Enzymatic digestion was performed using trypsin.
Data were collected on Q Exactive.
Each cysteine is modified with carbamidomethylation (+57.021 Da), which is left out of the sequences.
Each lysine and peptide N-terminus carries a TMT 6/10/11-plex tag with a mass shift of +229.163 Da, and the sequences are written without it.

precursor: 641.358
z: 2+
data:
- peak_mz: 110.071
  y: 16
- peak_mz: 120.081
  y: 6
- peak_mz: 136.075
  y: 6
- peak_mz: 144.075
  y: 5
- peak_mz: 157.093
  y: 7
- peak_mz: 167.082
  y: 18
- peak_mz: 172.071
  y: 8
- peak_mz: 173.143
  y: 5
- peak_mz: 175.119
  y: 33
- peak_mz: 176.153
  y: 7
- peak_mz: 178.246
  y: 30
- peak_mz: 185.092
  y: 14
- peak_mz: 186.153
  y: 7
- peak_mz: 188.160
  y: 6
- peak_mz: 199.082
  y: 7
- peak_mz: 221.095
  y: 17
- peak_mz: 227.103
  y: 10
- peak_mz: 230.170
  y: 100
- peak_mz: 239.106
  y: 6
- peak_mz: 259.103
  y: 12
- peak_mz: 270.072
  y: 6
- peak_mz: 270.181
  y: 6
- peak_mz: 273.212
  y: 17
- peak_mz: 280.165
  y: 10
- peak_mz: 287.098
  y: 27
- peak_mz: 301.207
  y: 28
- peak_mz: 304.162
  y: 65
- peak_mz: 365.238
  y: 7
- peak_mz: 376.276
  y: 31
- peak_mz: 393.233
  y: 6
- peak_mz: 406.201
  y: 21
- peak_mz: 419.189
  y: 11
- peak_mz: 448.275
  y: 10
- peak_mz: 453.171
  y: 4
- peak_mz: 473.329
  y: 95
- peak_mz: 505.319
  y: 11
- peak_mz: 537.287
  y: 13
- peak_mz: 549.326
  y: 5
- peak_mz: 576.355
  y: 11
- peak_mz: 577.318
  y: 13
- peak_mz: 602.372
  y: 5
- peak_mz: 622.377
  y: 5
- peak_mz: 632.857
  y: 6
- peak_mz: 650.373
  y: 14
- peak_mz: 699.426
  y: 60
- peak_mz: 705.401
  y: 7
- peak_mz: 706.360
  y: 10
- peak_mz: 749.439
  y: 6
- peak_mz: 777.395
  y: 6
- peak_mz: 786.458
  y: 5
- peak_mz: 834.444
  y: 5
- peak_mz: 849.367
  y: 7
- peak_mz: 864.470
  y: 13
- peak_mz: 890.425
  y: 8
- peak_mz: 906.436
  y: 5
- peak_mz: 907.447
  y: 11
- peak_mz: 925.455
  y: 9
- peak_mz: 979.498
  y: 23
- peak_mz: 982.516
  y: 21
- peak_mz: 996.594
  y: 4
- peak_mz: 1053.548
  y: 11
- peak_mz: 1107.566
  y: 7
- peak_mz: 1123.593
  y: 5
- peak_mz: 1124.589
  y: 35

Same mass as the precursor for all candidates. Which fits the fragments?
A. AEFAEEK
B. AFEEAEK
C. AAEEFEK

B, that is, AFEEAEK. Matched b and y ions: 7 for A, 11 for B and 5 for C.

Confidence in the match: secure
Fragment annotation: y1 = 376.276, y2 = 505.319, y3 = 576.355, y4 = 705.401, y5 = 834.444, b1 = 301.207, b2 = 448.275, b3 = 577.318, b4 = 706.360, b5 = 777.395, b6 = 906.436, a1 = 273.212, a3 = 549.326, immonium F = 120.081, cleaved tag = 230.170